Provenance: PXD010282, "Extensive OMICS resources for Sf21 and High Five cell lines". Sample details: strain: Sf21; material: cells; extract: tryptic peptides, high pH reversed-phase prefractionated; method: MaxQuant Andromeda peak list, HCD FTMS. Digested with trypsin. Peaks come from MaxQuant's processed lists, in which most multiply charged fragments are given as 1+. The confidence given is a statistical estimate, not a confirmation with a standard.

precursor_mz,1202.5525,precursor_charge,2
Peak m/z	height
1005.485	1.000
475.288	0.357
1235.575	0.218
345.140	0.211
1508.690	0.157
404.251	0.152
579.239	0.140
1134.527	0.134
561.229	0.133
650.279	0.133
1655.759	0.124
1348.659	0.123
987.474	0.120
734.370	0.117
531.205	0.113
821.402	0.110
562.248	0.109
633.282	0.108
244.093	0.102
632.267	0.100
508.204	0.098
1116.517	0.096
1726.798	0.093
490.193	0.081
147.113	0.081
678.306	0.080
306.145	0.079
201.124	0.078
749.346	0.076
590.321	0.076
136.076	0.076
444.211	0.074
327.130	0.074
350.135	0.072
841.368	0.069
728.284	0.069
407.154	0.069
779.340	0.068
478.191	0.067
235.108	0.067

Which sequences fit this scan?
VTGGEYAAFC(+57.02)LTEPSSGSDAGSIK
P(correct): 99%
Could also be: none close

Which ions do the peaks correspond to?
{"y1 +K": 147.113, "y4 +GSI": 404.251, "y5 +A": 475.288, "y6 +D": 590.321, "y8 +GS": 734.370, "y9 +S": 821.402, "y11 +PS": 1005.485, "y12 +E": 1134.527, "y13 +T": 1235.575, "y14 +L": 1348.659, "y15 +C(+57.02)": 1508.690, "y16 +F": 1655.759, "y17 +A": 1726.798, "b2 +VT": 201.124, "b5 +GGE": 444.211, "b7 +YA": 678.306, "b8 +A": 749.346, "y11-H2O": 987.474, "y12-H2O": 1116.517, "internal YA": 235.108, "internal GGE": 244.093, "internal YAA": 306.145, "internal TGGE": 345.140, "internal GEY": 350.135, "internal GGEY": 407.154, "internal PSSGSD": 531.205, "immonium Y": 136.076}

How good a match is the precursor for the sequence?
The error is +0.2 ppm relative to the theoretical m/z of 1202.5523.

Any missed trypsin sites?
Zero.

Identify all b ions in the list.
b2, b5, b7 and b8.